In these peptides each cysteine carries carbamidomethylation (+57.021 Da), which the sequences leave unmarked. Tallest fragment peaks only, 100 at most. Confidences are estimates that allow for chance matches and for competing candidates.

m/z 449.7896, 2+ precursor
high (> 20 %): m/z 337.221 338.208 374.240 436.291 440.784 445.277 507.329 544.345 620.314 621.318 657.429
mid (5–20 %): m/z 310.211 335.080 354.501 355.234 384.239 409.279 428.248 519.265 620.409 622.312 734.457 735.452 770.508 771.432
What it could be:
#1 QLIVALNK: confident, 99%
Calculated mass: 897.5648 Da
Mass error: -0.1 ppm
Annotation: 445.277: y(4); 544.345: y(5); 440.784: precursor-H2O 2+; 657.429: y(6); 507.329: b(5)-H2O; 338.208: b(3)-NH3; 374.240: y(3); 436.291: b(4)-H2O; 337.221: b(3)-H2O; 620.409: b(6)-H2O; 770.508: y(7); 428.248: y(4)-NH3; 734.457: b(7)-H2O; 355.234: b(3)

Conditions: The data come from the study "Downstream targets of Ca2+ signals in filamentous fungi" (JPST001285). Conditions of this sample: organism: Aspergillus nidulans. The protein sample was treated with trypsin for digestion. Instrument: Q Exactive; fragmentation: HCD.